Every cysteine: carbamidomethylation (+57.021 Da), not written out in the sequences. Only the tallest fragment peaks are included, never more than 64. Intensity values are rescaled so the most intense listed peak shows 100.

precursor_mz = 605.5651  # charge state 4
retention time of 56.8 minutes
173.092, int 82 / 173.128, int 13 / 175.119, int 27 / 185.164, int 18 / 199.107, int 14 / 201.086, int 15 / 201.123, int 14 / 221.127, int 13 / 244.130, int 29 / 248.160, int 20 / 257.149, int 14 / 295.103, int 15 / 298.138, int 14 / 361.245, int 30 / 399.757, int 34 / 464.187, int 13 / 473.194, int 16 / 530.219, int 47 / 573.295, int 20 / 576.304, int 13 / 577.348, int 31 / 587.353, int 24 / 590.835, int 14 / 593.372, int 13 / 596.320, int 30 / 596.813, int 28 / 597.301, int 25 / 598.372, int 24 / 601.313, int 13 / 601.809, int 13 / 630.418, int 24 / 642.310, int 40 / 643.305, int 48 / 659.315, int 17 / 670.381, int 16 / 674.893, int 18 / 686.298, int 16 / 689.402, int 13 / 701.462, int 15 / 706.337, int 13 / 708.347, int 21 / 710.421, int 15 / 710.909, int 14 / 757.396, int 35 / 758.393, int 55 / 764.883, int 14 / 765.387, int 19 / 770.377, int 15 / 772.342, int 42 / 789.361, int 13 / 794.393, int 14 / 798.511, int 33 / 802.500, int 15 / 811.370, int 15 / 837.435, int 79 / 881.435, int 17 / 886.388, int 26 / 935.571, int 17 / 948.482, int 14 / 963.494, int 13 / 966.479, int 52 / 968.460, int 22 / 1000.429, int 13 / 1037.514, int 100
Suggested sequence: DREEIENNAYHIHPAGIVLTK (prob. 99%)
PTMs: none | Theoretical neutral mass: 2418.2292 Da | Cleavages seen: 14 of 20 | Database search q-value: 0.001 | Protein match: Nuclear pore complex protein Nup98-Nup96 (Nup98, Q6PFD9) | Termini: one end was not made by the enzyme | Residues whose order the peaks leave open: D1-E4, Y10-H11, G16-V18
Fragment assignments:
173.092, int 82 (unknown) / 173.128, int 13 (unknown) / 175.119, int 27 (unknown) / 185.164, int 18 (unknown) / 199.107, int 14 (unknown) / 201.086, int 15 (unknown) / 201.123, int 14 (unknown) / 221.127, int 13 (unknown) / 244.130, int 29 (unknown) / 248.160, int 20 (y2) / 257.149, int 14 (unknown) / 295.103, int 15 (unknown) / 298.138, int 14 (unknown) / 361.245, int 30 (y3) / 399.757, int 34 (y8^2) / 464.187, int 13 (unknown) / 473.194, int 16 (unknown) / 530.219, int 47 (b4) / 573.295, int 20 (unknown) / 576.304, int 13 (unknown) / 577.348, int 31 (unknown) / 587.353, int 24 (unknown) / 590.835, int 14 (unknown) / 593.372, int 13 (unknown) / 596.320, int 30 (unknown) / 596.813, int 28 (unknown) / 597.301, int 25 (unknown) / 598.372, int 24 (unknown) / 601.313, int 13 (p-17^4) / 601.809, int 13 (unknown) / 630.418, int 24 (y6) / 642.310, int 40 (unknown) / 643.305, int 48 (b5) / 659.315, int 17 (unknown) / 670.381, int 16 (unknown) / 674.893, int 18 (y12^2) / 686.298, int 16 (b11^2) / 689.402, int 13 (unknown) / 701.462, int 15 (y7) / 706.337, int 13 (unknown) / 708.347, int 21 (unknown) / 710.421, int 15 (y13^2) / 710.909, int 14 (unknown) / 757.396, int 35 (unknown) / 758.393, int 55 (b20^3) / 764.883, int 14 (unknown) / 765.387, int 19 (unknown) / 770.377, int 15 (unknown) / 772.342, int 42 (b6) / 789.361, int 13 (unknown) / 794.393, int 14 (unknown) / 798.511, int 33 (y8) / 802.500, int 15 (unknown) / 811.370, int 15 (b13^2) / 837.435, int 79 (unknown) / 881.435, int 17 (unknown) / 886.388, int 26 (b7) / 935.571, int 17 (y9) / 948.482, int 14 (unknown) / 963.494, int 13 (unknown) / 966.479, int 52 (unknown) / 968.460, int 22 (unknown) / 1000.429, int 13 (b8) / 1037.514, int 100 (unknown)

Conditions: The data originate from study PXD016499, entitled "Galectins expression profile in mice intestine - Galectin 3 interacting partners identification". Organism of origin: Mus musculus. The digestion used trypsin. The data were collected using HCD fragmentation.